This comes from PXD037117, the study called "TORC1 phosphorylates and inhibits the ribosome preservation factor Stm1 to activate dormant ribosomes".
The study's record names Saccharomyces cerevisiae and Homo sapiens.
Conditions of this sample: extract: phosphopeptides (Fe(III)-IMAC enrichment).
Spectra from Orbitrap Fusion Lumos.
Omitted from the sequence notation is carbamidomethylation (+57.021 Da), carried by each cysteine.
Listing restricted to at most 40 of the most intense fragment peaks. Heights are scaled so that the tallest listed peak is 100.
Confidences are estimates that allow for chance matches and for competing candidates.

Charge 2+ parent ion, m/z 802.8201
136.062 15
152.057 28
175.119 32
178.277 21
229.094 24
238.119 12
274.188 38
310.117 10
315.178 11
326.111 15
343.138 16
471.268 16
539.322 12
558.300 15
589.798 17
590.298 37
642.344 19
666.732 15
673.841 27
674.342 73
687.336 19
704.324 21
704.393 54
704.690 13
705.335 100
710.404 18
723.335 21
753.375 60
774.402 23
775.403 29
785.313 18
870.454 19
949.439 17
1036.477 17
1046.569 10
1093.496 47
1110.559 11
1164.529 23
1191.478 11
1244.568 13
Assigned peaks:
- 175.119: y1 +R
- 785.313: y7
- 1191.478: y11
- 229.094: b2 +NN
- 343.138: b3 +N
- 315.178: y3-H3PO4
- 471.268: y5-H3PO4
- 949.439: y9-H3PO4
- 1036.477: y10-H3PO4
- 1093.496: y11-H3PO4
- 1164.529: y12-H3PO4
- 326.111: b3-NH3
Plausible peptides:
- NNNAGSFDSEGVAS[Phospho]R: 0.98
Theoretical neutral mass: 1603.6264 Da
Intensity explained: 25%